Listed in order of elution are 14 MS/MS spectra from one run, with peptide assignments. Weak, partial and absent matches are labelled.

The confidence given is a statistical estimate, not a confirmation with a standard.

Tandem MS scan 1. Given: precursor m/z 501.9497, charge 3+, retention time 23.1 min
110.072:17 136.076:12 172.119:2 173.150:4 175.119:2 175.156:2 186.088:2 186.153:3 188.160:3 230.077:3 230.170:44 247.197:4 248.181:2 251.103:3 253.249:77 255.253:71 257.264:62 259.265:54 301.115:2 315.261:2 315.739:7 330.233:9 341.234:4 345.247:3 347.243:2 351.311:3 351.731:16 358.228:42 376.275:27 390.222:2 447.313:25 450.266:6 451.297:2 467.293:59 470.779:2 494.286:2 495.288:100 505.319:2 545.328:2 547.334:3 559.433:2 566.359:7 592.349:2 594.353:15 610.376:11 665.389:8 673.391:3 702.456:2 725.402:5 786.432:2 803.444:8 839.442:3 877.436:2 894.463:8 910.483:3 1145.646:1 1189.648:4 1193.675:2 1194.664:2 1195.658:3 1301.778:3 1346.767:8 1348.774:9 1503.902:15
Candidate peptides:
#1 [TMT6plex]-QHVANDYAK[TMT6plex] (99%)
Assignments: b2 (495.288), a2 (467.293), tag ion (230.170), b1 (358.228), y1 (376.275), y2 (447.313), imm H (110.072), b3 (594.353), imm Y (136.076), y3 (610.376), a1 (330.233), b6 (894.463), b4 (665.389), a3 (566.359), y4 (725.402), y6 (910.483), y5 (839.442), int ND (230.077), int AND (301.115), b5^2 (390.222), b6-17 (877.436), int AN (186.088)

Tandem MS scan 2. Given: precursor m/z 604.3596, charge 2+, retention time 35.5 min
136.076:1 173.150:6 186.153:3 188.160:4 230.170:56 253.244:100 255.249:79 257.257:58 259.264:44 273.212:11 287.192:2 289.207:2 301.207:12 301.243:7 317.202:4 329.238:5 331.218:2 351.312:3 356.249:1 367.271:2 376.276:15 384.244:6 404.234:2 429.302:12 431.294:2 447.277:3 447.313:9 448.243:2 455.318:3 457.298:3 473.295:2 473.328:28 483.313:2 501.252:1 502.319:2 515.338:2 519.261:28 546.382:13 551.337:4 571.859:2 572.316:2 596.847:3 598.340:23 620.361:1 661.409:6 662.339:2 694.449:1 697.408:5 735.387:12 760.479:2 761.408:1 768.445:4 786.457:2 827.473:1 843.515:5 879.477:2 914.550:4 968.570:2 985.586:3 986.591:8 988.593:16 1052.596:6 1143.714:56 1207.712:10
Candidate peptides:
#1 [TMT6plex]-AM[Oxidation]VDVAK[TMT6plex] (90%)
Assignments: tag ion (230.170), b4-64 (598.340), y1 (376.276), y3 (546.382), y2-18 (429.302), b1 (301.207), a1 (273.212), precursor (1207.712), y2 (447.313), y4 (661.409), b2-64 (384.244), y6-64 (843.515), b5-64 (697.408), b6-64 (768.445), y5 (760.479), b2 (448.243), b3-64 (483.313), b4 (662.339), b5 (761.408)

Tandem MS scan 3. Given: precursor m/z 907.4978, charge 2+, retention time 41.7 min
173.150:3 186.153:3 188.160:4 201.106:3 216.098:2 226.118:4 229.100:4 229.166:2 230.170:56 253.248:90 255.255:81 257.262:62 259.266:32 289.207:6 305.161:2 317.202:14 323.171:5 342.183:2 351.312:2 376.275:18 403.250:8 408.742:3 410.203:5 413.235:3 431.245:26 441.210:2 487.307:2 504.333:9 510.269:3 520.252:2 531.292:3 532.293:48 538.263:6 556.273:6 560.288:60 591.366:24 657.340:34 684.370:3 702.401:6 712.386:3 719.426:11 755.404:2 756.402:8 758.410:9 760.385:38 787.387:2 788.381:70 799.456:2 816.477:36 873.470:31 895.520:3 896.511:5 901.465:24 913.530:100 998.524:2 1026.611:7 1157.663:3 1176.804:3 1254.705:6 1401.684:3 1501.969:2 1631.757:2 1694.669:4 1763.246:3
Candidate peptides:
#1 [TMT6plex]-SNEPMLPPQSQK[TMT6plex] (99%)
Assignments: y6 (913.530), b5 (788.381), b3 (560.288), tag ion (230.170), a3 (532.293), a5 (760.385), y5 (816.477), b4 (657.340), a6 (873.470), b2 (431.245), b6 (901.465), y3 (591.366), y1 (376.275), b1 (317.202), y4 (719.426), y2 (504.333), a2 (403.250), y7 (1026.611), int PPQSQ (538.263), y9 (1254.705), a1 (289.207), y4-17 (702.401), y6-17 (896.511), int PPQS (410.203), int PPQ (323.171), int PQ (226.118), int PM (229.100), y6-18 (895.520), int PM-28 (201.106), b2-18 (413.235), y8 (1157.663), b7 (998.524), y2-17 (487.307), y5-17 (799.456), int QS (216.098), int PQSQ (441.210), int PML (342.183)

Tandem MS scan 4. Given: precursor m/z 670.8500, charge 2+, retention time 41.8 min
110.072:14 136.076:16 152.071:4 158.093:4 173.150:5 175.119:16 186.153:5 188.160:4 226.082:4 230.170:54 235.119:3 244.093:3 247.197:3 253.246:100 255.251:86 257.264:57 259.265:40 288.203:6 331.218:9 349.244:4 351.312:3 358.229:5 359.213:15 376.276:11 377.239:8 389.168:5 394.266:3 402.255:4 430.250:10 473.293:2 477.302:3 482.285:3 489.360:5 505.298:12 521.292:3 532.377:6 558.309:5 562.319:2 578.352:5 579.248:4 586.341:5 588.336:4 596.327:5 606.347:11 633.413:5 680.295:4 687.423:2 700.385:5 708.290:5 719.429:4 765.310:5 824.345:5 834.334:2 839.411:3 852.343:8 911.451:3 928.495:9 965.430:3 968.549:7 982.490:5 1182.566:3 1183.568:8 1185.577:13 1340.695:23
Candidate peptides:
#1 [+229.1629]-EAC[+45.9877]EGSLK[+229.1629] (90%)
Assignments: tag ion (230.170), precursor (1340.695), b1 (359.213), y1 (376.276), b2 (430.250), a1 (331.218), b6 (852.343), b4 (708.290), y4 (633.413), b5 (765.310), a6 (824.345), y2 (489.360), y7 (982.490), a4 (680.295), a2 (402.255), b3 (579.248), b7 (965.430), y6 (911.451), b6-18 (834.334)
Probably co-isolated: [TMT6plex]-GALDGGLDIPHSDK[TMT6plex]R, 3+, precursor 670.38. Ions: y1 (175.119), b2 (358.229), y2 (532.377), b4 (586.341), b6 (700.385), b8 (928.495), y6 (968.549)

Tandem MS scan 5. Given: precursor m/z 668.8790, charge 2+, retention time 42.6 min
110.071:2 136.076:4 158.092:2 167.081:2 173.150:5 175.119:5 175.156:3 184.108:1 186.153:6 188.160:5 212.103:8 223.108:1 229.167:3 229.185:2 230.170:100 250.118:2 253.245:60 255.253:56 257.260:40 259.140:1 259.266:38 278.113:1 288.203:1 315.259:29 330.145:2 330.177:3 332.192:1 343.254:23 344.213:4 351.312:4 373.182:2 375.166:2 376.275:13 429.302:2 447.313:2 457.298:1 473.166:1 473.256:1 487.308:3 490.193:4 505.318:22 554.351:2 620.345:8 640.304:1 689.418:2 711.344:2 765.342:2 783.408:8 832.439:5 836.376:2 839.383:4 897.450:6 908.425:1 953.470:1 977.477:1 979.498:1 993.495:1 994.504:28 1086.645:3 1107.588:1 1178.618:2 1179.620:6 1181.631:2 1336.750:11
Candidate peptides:
#1 [TMT6plex]-LPNYDEK[TMT6plex] (99%)
Assignments: tag ion (230.170), a1 (315.259), y6 (994.504), b1 (343.254), y2 (505.318), y1 (376.275), precursor (1336.750), y4 (783.408), y3 (620.345), y5 (897.450), b5 (832.439), int PNYD (490.193), imm Y (136.076), y2-18 (487.308), int PNY (375.166), b3 (554.351), y6-17 (977.477)

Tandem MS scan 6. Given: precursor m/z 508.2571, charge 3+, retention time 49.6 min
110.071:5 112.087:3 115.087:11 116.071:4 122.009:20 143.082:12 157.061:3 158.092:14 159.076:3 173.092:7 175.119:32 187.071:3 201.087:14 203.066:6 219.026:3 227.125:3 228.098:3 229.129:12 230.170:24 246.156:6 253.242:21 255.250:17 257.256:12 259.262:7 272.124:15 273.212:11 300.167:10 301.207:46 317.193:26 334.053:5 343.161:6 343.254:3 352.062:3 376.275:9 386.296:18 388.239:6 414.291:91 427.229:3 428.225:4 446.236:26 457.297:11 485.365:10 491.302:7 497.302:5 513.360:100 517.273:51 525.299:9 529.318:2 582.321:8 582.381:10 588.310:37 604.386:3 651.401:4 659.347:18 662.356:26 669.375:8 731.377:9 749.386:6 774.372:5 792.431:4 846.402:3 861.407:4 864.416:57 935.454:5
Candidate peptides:
#1 [+229.1629]-AIVC[+45.9877]SDAAAEAAR (90%)
Assignments: b3 (513.360), b2 (414.291), b6 (864.416), y5 (517.273), b1 (301.207), y6 (588.310), y1 (175.119), y3 (317.193), y4 (446.236), b4 (662.356), tag ion (230.170), a2 (386.296), y7 (659.347), int AAE (272.124), y1-17 (158.092), int AE (201.087), int AA (143.082), y2-17 (229.129), int AA-28 (115.087), a1 (273.212), a3 (485.365), y3-17 (300.167), b5-18 (731.377), int AE-28 (173.092), int SD (203.066), b5 (749.386), y2 (246.156), int AAAE (343.161), y8 (774.372), b7 (935.454), int C[+45.9877]SD-18 (334.053), y9 (861.407), y4-18 (428.225), int DA-28 (159.076), int C[+45.9877]SD (352.062), imm R-17 (112.087), int DA (187.071), b6-18 (846.402)

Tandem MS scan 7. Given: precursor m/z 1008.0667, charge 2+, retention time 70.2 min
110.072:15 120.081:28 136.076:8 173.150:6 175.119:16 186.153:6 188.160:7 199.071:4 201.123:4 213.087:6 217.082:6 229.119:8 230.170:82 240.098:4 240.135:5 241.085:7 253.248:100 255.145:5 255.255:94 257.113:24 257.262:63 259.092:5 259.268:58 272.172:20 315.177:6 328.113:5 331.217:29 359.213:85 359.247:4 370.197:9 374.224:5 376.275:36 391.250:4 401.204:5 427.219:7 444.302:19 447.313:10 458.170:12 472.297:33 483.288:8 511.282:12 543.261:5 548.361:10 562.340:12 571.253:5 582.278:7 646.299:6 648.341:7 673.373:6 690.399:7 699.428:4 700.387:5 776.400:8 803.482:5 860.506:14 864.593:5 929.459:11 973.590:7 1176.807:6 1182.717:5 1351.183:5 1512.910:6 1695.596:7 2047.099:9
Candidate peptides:
#1 [TMT6plex]-EIPMNDLIGLQGEK[TMT6plex] (99%)
Assignments: b1 (359.213), tag ion (230.170), y1 (376.275), b2 (472.297), a1 (331.217), a2 (444.302), y6 (860.506), y3 (562.340), int PMND (458.170), b6 (929.459), y7 (973.590), y4 (690.399), y4-17 (673.373), int PMNDL (571.253), b4 (700.387), y5 (803.482), y1-17 (359.247)

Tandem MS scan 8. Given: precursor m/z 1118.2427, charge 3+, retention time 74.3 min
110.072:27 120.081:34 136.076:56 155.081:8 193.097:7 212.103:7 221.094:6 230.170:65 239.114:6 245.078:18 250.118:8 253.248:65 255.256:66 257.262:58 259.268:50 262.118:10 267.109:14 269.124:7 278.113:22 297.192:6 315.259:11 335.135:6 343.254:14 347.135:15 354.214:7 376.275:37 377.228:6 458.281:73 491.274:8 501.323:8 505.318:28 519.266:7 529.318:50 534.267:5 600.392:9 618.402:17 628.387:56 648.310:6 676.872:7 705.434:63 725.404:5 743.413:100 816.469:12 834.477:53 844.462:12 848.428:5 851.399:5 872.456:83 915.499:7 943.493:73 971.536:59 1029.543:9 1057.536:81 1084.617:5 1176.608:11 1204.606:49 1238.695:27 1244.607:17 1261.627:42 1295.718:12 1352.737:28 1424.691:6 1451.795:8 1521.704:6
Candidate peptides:
#1 [TMT6plex]-LDAVDEANFGYNYSLVGGPGLHESLEK[TMT6plex] (99%)
Assignments: b5 (743.413), b6 (872.456), b8 (1057.536), b7 (943.493), b2 (458.281), tag ion (230.170), y4 (705.434), y6 (971.536), b4 (628.387), imm Y (136.076), y5 (834.477), b3 (529.318), b9 (1204.606), b10 (1261.627), y1 (376.275), imm F (120.081), y2 (505.318), y11 (1352.737), y9 (1238.695), imm H (110.072), int YN (278.113), int DE (245.078), y3 (618.402), b10-17 (1244.607), b1 (343.254), int HE (267.109), y5-18 (816.469), y10 (1295.718), a6 (844.462), a1 (315.259), a9 (1176.608), int NF (262.118), y3-18 (600.392), a8 (1029.543), y12 (1451.795), a3 (501.323), int YN-28 (250.118), int GP (155.081), int GY-28 (193.097), y11^2 (676.872), a7 (915.499), int GGPG (269.124), int GGP (212.103), b12-17 (1521.704), int GYN (335.135), b11 (1424.691), int GY (221.094), int HE-28 (239.114), int PGLHE (534.267), y7 (1084.617), b5-18 (725.404)

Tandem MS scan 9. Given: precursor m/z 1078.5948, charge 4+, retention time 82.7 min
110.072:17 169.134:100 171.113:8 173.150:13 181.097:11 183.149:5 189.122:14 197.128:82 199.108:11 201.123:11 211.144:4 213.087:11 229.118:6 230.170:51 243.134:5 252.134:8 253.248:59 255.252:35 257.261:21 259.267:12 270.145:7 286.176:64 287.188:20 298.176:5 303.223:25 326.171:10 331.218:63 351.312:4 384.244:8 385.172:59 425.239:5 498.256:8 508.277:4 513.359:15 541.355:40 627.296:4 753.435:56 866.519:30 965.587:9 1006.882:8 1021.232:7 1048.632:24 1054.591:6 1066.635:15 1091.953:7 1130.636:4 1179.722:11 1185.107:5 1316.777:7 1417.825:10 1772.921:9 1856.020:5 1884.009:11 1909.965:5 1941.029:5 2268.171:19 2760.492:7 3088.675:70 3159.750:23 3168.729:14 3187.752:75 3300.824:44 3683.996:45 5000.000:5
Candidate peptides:
#1 [TMT6plex]-TPLPDIVTIHTPK[TMT6plex]EEEEYRPAAAAVLPTADIEVPVA (90%)
Assignments: int VP-28 (169.134), int VP (197.128), b25 (3187.752), b24 (3088.675), y3 (286.176), b1 (331.218), int PTAD (385.172), b5 (753.435), tag ion (230.170), b26 (3300.824), b3 (541.355), b6 (866.519), a1 (303.223), b8-18 (1048.632), a25 (3159.750), imm H (110.072), b8 (1066.635), a3 (513.359), y2 (189.122), int TP-18 (181.097), int TP (199.108), b9 (1179.722), int PD (213.087), int VT (201.123), int LPD (326.171), b11 (1417.825), b7 (965.587), int PTA-18 (252.134), int PTADI (498.256), y2-18 (171.113), int PTA (270.145), b10 (1316.777), int DI (229.118), int PL-28 (183.149), int IE (243.134), int PDIV (425.239), int PL (211.144), int PTADIE (627.296)

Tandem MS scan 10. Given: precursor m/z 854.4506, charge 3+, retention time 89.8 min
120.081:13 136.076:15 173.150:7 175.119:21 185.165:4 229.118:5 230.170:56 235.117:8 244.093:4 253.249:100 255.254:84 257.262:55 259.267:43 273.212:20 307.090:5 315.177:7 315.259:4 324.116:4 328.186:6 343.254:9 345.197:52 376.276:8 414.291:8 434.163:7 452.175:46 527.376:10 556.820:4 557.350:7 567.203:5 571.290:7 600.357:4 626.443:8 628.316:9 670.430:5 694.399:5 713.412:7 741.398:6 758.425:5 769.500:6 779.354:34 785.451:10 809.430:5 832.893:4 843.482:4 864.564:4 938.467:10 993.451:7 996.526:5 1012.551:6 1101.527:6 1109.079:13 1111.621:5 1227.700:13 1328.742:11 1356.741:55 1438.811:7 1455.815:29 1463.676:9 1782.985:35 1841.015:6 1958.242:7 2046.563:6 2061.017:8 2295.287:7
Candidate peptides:
#1 [+229.1629]-DPEGLK[+229.1629]EEVIVDLVDQC[+45.9877]R (90%)
Assignments: tag ion (230.170), b8 (1356.741), b1 (345.197), y3 (452.175), b12 (1782.985), y6 (779.354), b9 (1455.815), y1 (175.119), b7 (1227.700), y17^2 (1109.079), a8 (1328.742), b4 (628.316), y12 (1463.676), y8 (993.451), b3 (571.290), y3-18 (434.163), b5 (741.398), int IVD (328.186), y2-17 (307.090), y4 (567.203), y2 (324.116)

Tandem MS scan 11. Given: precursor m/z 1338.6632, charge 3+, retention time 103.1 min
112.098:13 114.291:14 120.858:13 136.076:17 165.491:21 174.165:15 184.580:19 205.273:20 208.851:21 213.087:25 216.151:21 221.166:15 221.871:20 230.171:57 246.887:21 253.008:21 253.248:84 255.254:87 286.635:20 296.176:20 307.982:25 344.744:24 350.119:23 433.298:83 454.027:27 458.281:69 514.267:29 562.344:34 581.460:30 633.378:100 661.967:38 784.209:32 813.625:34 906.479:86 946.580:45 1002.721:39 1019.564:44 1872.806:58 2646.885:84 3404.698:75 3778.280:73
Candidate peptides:
#1 [TMT6plex]-LDYGVELQDTVM[Oxidation]MGADYYQTESEIASLLAEGK[TMT6plex] (35%)
#2 [TMT6plex]-LDYGVELQDTVMM[Oxidation]GADYYQTESEIASLLAEGK[TMT6plex] (25%)
#3 another sequence or form (40%)
Localization is not certain.
Assignments, assuming the first: y4 (633.378), b6 (906.479), y2 (433.298), b2 (458.281), tag ion (230.171), y7 (946.580), b7 (1019.564), y3 (562.344), imm Y (136.076)

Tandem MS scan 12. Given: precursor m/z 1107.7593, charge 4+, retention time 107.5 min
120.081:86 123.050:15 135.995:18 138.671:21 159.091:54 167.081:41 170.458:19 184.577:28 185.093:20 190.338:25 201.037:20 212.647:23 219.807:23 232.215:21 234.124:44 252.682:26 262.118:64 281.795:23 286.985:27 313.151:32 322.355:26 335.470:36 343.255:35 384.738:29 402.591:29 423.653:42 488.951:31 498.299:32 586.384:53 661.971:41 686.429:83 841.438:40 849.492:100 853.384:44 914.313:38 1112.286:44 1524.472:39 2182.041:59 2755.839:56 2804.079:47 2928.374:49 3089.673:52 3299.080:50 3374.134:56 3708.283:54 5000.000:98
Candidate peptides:
#1 [TMT6plex]-ILETYWLEEDDETM[Oxidation]PTGEGFNFGGSEVPSVPTGGFNFN (60%)
#2 another sequence or form (40%)
Assignments: b5 (849.492), imm F (120.081), b4 (686.429), y2-18 (262.118), imm W (159.091), y8 (853.384), b1 (343.255), int PTGG (313.151)

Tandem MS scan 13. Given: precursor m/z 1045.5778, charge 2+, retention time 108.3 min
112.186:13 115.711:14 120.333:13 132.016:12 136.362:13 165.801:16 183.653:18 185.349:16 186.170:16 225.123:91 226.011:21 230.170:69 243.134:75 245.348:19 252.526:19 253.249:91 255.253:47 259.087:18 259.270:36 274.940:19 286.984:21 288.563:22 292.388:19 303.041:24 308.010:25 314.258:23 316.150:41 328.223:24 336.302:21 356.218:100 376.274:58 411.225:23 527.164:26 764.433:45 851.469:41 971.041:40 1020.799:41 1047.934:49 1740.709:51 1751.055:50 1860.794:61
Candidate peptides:
#1 [Acetyl]-SLLSDLINLDLSGTTEK[TMT6plex] (90%)
Assignments: b3 (356.218), b2-18 (225.123), b2 (243.134), tag ion (230.170), y1 (376.274), y5 (764.433), int LSD (316.150), y6 (851.469), a3 (328.223)

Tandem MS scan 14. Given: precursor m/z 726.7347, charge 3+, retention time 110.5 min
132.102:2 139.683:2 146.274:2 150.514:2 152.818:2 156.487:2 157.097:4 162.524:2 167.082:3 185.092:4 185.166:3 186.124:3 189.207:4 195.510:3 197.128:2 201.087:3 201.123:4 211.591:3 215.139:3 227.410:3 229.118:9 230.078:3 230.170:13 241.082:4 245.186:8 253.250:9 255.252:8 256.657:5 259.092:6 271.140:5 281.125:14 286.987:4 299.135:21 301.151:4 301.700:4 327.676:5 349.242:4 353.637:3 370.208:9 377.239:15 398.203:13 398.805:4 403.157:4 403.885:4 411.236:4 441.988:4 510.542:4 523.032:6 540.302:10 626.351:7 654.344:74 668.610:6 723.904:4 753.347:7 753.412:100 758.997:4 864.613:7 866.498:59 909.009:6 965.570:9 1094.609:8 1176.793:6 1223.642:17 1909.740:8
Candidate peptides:
#1 [TMT6plex]-FYNVLVEELPSNVAELL (99%)
Assignments: b4 (753.412), b3 (654.344), b5 (866.498), int PSN (299.135), b8 (1223.642), b1 (377.239), int PSN-18 (281.125), tag ion (230.170), int PSNV (398.203), b2 (540.302), b6 (965.570), int VE (229.118), y2 (245.186), b7 (1094.609), a3 (626.351), int EE (259.092), a1 (349.242), int EE-18 (241.082), int SNV (301.151), int VE-28 (201.123), int PS-28 (157.097), int PS (185.092), int PS-18 (167.082), int AE (201.087), y1 (132.102)

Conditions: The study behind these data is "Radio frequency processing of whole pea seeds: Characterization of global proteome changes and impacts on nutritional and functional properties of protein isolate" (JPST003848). This one is from Lathyrus oleraceus subsp. oleraceus. Sample conditions: material: seed protein isolate. enzyme=trypsin. Measurements were performed with Q Exactive as the instrument.